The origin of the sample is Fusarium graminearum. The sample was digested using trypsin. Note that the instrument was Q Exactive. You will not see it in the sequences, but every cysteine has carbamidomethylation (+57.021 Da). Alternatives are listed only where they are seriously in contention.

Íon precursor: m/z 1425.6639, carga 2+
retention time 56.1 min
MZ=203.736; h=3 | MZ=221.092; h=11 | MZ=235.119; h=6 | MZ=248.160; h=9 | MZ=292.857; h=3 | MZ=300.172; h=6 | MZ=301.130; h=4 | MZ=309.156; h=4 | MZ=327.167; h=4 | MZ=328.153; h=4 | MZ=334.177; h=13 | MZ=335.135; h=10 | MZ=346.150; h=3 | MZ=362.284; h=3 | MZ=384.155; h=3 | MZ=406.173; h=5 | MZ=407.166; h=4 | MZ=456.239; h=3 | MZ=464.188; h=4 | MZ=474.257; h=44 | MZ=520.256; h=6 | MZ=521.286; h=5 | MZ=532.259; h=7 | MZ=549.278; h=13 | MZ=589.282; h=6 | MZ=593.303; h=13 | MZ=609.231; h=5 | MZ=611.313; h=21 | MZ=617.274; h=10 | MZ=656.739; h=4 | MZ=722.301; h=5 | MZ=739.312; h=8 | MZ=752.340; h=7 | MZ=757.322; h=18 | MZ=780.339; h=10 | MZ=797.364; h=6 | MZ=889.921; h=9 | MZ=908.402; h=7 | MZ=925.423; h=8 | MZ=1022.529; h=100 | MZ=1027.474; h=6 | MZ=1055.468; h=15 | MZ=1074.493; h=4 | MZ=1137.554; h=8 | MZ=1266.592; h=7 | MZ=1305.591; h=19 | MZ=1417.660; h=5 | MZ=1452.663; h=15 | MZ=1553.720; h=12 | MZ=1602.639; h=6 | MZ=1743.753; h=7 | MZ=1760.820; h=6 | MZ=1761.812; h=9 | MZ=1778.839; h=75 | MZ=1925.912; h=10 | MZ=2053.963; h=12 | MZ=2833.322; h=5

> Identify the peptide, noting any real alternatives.
GYLWNYGAFPQTWEDPNTVHPETK (near certain)

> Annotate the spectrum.
mz,ion
221.092,b2
235.119,int. HP
248.160,y2
300.172,int. LW
301.130,int. WN
309.156,int. PQT-H2O
327.167,int. PQT
328.153,int. PET
334.177,b3
335.135,int. NYG
406.173,int. NYGA
456.239,y4-H2O
474.257,y4
520.256,b4
549.278,int. PNTVH
593.303,y5-H2O
611.313,y5
617.274,b5-NH3
780.339,b6-NH3
797.364,b6
889.921,y15++
908.402,b8-NH3
925.423,b8
1022.529,y9
1027.474,y18++
1055.468,b9-NH3
1137.554,y10
1266.592,y11
1452.663,y12
1553.720,y13
1760.820,y15-H2O
1761.812,y15-NH3
1778.839,y15
1925.912,y16
2053.963,y18